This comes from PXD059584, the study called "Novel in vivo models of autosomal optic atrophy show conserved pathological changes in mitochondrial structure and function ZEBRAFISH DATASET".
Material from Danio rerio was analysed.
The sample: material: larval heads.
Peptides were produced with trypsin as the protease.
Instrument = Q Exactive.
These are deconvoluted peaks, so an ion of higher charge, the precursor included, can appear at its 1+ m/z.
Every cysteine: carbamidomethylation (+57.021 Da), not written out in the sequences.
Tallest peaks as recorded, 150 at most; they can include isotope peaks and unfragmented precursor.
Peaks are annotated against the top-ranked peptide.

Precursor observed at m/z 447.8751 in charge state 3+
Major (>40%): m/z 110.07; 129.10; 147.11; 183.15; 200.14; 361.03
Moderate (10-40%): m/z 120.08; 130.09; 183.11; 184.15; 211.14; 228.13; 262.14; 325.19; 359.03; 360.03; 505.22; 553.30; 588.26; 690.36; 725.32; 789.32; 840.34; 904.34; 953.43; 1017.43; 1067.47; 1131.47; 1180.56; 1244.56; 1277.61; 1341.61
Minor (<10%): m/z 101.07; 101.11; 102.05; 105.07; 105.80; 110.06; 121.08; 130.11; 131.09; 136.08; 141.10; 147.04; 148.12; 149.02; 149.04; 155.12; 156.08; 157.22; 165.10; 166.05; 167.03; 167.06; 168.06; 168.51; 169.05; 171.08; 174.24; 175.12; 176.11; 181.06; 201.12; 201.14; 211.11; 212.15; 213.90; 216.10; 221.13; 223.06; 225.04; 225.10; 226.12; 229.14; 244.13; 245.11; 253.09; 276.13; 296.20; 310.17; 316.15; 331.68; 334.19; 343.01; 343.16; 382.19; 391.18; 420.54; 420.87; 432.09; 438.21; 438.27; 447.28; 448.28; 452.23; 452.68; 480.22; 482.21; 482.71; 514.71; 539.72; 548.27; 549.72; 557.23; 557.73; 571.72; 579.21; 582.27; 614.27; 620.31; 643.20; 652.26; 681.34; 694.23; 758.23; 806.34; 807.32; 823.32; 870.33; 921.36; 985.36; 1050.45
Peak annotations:
101.11 → imm K
102.05 → imm E
110.07 → imm H
129.10 → y1-H2O
130.09 → y1-NH3
130.11 → y1-H2O iso1
131.09 → y1-NH3 iso1
147.11 → y1
148.12 → y1 iso1
183.15 → a2
184.15 → a2 iso1
200.14 → LN-CO internal
201.14 → LN-CO internal iso1
211.14 → b2
212.15 → b2 iso1
225.10 → DH-CO internal
228.13 → LN internal
229.14 → LN internal iso1
244.13 → y2-H2O
245.11 → y2-NH3
253.09 → DH internal
262.14 → y2
325.19 → b3
343.16 → NID internal
391.18 → y3
438.27 → b4
452.68 → y7^2
480.22 → NIDH internal
505.22 → y4
553.30 → b5
557.23 → y9-H2O^2
557.73 → y9-NH3^2
588.26 → y5-CH4SO
614.27 → y10-NH3^2
652.26 → y5
690.36 → b6
725.32 → y6-CH4SO
789.32 → y6
840.34 → y7-CH4SO
904.34 → y7
953.43 → y8-CH4SO
1017.43 → y8
1067.47 → y9-CH4SO
1131.47 → y9
1180.56 → y10-CH4SO
1244.56 → y10
1341.61 → parent
Suggested sequence: PLNIDHM[Oxidation]NEDK - 99%
PTMs: oxidation on M7 | Formula: C55H88N16O21S | Protein: Troponin T type 3b (Skeletal, fast) isoform X2 (tnnt3b, A0AB32TXX1) | Residues the ladder does not order: none